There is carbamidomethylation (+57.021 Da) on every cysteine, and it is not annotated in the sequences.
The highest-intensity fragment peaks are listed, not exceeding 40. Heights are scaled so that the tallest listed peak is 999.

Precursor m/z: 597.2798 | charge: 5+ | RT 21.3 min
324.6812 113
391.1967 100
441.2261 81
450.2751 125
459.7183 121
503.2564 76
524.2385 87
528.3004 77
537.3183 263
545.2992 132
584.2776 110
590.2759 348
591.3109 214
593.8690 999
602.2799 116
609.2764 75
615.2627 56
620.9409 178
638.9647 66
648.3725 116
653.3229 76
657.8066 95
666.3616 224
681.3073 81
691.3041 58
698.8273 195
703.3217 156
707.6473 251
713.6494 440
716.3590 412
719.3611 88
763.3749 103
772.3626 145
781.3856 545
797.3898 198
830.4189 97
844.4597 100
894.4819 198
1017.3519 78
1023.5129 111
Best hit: KGGLSTGDKPGGEHAEEEGVEIDESKFR with an aluminium ion in place of three protons (+23.958 Da) (unlocalised) [tentative, 40%]; or none of these [tentative, 60%]
Observed mass: 2981.363 Da
Annotation: y5-H2O^2 at 324.6812, y6^2 at 391.1967, b14^3 at 441.2261, y3 at 450.2751, y8^2 at 524.2385, y4 at 537.3183, b13-NH3^2 at 584.2776, precursor-NH3^5 at 593.8690, y10^2 at 602.2799, y11-H2O^2 at 657.8066, y5 at 666.3616, y18^3 at 681.3073, y19^3 at 713.6494, b8 at 716.3590, y6-H2O at 763.3749, y6 at 781.3856, b9 at 844.4597, y7 at 894.4819

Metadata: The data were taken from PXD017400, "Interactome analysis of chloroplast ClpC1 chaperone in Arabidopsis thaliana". Species of origin: Arabidopsis thaliana. Sample details: material: rosette leaf, StrepTactin affinity eluate. The peptides result from digestion with trypsin. For these measurements the instrument was Q Exactive.